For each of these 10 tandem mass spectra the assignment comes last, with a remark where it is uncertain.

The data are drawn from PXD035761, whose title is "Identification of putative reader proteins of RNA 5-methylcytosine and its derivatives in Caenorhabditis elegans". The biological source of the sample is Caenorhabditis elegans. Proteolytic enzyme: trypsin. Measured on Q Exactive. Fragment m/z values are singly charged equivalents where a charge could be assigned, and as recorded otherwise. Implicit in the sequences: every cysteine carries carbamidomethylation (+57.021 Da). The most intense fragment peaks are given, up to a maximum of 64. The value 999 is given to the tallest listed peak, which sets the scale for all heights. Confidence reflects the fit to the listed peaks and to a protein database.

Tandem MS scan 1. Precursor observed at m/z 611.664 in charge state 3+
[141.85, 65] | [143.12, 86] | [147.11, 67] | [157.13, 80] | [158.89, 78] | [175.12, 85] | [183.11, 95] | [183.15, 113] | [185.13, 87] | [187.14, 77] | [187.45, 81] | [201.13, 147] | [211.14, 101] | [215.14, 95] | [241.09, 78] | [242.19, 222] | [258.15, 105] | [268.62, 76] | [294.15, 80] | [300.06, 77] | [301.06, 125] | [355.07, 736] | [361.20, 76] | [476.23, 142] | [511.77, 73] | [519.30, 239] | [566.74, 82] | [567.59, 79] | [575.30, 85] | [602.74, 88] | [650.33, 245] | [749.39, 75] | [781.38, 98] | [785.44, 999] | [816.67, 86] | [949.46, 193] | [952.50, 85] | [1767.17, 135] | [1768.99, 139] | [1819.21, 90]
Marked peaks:
y1 147.11
b3 294.15
y4 476.23
y5 575.30
b6 650.33
b7 749.39
y7 785.44
b9 949.46
Suggested sequence: GHVIDQVAEVPLVVS(+27.99)DK [85%] / something unlisted [15%]
Theoretical neutral mass: 1831.9680 Da
Explained intensity: 33%

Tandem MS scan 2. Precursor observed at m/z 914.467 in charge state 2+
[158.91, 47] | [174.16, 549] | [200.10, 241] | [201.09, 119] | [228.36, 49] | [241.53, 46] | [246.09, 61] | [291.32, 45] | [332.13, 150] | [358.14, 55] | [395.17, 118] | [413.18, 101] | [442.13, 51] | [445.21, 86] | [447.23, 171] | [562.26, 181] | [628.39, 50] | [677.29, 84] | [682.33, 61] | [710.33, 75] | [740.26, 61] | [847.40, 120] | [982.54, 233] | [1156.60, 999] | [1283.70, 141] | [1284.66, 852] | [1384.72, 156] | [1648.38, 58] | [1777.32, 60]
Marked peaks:
b2 201.09
b3 332.13
y5 447.23
y6 562.26
y7 677.29
y9 847.40
y12 1156.60
y14 1284.66
Suggested sequence: EAMLVGAPVIGLN(+0.98)DSGGAR [99%]
Theoretical neutral mass: 1826.9196 Da
Explained intensity: 53%

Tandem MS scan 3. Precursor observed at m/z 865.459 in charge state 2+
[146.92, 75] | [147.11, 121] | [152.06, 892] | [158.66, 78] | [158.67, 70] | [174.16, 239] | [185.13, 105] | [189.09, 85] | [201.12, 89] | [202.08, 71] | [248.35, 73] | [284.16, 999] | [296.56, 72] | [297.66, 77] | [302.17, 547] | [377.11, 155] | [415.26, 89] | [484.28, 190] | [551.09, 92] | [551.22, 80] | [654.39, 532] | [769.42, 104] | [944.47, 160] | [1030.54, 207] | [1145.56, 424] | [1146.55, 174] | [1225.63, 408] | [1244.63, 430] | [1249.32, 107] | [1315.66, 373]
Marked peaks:
y1 147.11
internal LA 185.13
b2 189.09
internal IS 201.12
b3-H2O 284.16
b3 302.17
b4 415.26
y4 484.28
y6 654.39
y7 769.42
b9-NH3 944.47
y9 1030.54
y10 1145.56
y11 1244.63
y12 1315.66
Suggested sequence: STILAVDNFN(+0.98)GISLHK [98%]
Theoretical neutral mass: 1728.9046 Da
Explained intensity: 63%

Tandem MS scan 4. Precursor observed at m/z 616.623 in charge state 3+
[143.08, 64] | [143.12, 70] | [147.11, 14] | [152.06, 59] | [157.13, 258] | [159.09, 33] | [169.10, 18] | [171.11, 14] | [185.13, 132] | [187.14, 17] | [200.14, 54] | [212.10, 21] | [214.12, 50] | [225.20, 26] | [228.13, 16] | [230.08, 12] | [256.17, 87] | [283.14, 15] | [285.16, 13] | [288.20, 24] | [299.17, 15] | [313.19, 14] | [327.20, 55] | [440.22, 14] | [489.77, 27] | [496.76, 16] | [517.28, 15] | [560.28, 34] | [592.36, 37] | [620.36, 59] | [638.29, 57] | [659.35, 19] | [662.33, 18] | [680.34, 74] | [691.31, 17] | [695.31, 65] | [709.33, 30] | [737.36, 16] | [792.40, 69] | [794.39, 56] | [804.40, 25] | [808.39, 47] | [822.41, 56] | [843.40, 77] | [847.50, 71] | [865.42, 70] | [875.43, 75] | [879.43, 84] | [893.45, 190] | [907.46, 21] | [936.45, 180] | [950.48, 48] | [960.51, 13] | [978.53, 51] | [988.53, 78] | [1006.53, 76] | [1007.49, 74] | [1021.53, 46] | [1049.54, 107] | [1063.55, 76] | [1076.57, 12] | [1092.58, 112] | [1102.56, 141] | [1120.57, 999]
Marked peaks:
b2 143.08
y1 147.11
imm. W 159.09
b3 214.12
b4 285.16
y6-H2O 662.33
y6 680.34
y7 843.40
Suggested sequence: AAAAASAVNDYYGTW(+3.99)GQK [35%] / something unlisted [65%]

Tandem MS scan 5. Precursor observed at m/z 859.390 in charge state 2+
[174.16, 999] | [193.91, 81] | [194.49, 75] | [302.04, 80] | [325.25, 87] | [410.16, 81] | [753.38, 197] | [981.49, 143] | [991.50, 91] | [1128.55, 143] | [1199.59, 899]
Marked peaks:
y6 753.38
y8 981.49
y9 1128.55
y10 1199.59
Suggested sequence: N(+0.98)GSCVAFVEYSDLQK [90%]
Theoretical neutral mass: 1716.7665 Da
Explained intensity: 48%

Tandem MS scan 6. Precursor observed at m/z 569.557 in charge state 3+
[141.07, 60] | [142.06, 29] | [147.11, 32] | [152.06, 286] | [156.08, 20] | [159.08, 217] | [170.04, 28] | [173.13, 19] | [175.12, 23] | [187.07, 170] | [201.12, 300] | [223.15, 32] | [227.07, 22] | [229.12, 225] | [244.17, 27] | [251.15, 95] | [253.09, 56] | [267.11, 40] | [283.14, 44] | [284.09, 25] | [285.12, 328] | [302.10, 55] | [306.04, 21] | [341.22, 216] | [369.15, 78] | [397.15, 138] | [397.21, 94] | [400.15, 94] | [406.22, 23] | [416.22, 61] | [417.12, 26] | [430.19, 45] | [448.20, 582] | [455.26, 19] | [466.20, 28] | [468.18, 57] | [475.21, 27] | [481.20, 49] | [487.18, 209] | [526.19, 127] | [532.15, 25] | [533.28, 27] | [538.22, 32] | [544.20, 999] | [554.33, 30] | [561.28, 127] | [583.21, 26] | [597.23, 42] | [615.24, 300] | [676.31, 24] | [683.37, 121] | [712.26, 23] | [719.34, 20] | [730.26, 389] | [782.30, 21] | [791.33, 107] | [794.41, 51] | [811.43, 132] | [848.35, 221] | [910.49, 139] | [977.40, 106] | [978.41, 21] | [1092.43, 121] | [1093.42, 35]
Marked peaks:
internal GE-CO 159.08
internal GE 187.07
internal IN(+0.98)-CO 201.12
internal HI-CO 223.15
internal IN(+0.98) 229.12
internal HI 251.15
internal DH 253.09
y2-H2O 267.11
a2 283.14
internal DGE-H2O 284.09
y2 285.12
internal DGE 302.10
internal GSDH 397.15
y3 400.15
internal N(+0.98)DGE 417.12
b3-H2O 430.19
b3 448.20
y4 487.18
y5-H2O 526.19
a4 533.28
y5 544.20
b4 561.28
y6-H2O 597.23
y6 615.24
b5 676.31
y7-H2O 712.26
y7 730.26
b6 791.33
b7 848.35
b8 977.40
b9 1092.43
Suggested sequence: YFHIN(+0.98)DGEDAGSDHE [99%]
Theoretical neutral mass: 1705.6492 Da
Explained intensity: 74%

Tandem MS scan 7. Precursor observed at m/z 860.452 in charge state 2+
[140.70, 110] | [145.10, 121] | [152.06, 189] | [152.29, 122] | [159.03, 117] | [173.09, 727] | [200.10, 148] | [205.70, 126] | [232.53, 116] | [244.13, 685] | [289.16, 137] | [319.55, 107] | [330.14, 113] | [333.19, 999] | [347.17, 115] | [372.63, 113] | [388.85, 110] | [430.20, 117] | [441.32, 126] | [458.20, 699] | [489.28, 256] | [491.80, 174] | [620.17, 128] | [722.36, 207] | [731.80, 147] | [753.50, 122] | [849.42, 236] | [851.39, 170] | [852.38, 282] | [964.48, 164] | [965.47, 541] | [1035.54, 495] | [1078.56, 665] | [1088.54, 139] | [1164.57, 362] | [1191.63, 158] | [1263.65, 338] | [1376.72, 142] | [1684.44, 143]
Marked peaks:
a2 145.10
b2 173.09
b3 244.13
y3 333.19
y4-H2O 430.20
y7 852.38
y8 965.47
y9 1078.56
y10 1191.63
Suggested sequence: TAAVDALLIEQFN(+0.98)TGR [75%] / TAAVDALLIEQ(+0.98)FNTGR [5%] / something unlisted [20%]
Too few site-determining ions to place the modification firmly.

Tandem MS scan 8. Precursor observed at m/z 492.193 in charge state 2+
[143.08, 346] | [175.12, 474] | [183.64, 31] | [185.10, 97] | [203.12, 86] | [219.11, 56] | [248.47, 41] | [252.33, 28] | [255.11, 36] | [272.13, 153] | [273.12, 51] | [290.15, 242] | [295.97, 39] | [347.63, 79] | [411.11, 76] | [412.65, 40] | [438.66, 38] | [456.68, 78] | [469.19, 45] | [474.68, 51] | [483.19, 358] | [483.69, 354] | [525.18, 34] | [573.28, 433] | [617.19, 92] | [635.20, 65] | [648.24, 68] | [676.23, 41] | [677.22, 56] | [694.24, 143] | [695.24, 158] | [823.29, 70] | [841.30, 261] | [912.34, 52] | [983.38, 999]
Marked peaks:
b2 143.08
y1 175.12
y2-H2O 272.13
y2-NH3 273.12
y2 290.15
b4 411.11
y7++ 456.68
prec-H2O++ 483.19
y4 573.28
b6-H2O 676.23
b6 694.24
y6-H2O 823.29
y6 841.30
y7 912.34
prec 983.38
Suggested sequence: AAEDPWDR plus an aluminium ion in place of three protons (+23.958 Da), site not determined [90%]

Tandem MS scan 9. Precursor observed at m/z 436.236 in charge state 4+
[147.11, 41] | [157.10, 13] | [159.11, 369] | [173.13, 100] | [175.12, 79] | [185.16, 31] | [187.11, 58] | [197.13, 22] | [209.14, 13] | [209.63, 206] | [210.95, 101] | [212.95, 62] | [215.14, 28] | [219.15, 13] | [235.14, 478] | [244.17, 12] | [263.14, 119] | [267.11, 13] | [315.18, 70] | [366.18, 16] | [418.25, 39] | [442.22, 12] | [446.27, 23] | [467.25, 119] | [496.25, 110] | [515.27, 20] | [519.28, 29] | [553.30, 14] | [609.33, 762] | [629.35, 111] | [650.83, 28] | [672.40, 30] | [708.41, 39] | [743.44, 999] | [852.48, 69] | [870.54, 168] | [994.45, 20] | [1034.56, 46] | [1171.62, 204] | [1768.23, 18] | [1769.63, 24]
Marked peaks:
a2 159.11
y1 175.12
b2 187.11
y3++ 209.63
internal VEH 366.18
y3 418.25
y12+++ 467.25
y4-H2O 515.27
y14+++ 519.28
b6-H2O 553.30
y11++ 650.83
y9 1034.56
y10 1171.62
Suggested sequence: SVGVVEHVTSLTN(+0.98)SRR [85%] / something unlisted [15%]
Theoretical neutral mass: 1740.9119 Da
Explained intensity: 26%

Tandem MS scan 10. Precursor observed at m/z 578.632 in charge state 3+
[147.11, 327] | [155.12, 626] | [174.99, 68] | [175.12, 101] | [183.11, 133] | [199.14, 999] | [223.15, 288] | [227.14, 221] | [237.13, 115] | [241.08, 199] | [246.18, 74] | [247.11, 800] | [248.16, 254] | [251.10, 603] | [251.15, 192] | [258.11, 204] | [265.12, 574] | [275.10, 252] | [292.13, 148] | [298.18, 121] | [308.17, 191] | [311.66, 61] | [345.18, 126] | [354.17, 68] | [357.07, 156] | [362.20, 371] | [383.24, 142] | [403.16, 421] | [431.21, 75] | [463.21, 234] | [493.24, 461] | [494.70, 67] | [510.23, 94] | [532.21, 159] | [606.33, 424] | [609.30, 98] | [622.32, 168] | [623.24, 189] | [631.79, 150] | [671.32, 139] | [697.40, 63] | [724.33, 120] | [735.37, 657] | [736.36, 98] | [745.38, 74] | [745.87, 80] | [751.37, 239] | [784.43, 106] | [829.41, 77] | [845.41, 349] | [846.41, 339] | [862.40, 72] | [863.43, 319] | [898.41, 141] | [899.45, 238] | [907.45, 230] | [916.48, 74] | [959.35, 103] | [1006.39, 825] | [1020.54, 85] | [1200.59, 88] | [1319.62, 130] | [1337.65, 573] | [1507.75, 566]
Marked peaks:
y1 147.11
a2 199.14
b2 227.14
y2 246.18
b3 298.18
internal AVH 308.17
y3 383.24
y6 697.40
b7 736.36
y14-H2O++ 745.38
y14-NH3++ 745.87
y7 784.43
y8 899.45
y11 1200.59
y12-H2O 1319.62
y12 1337.65
y14 1507.75
Suggested sequence: (+26.02)-TVAVHSDVDSNSLHVK [85%] / something unlisted [15%]
Theoretical neutral mass: 1732.8744 Da
Explained intensity: 26%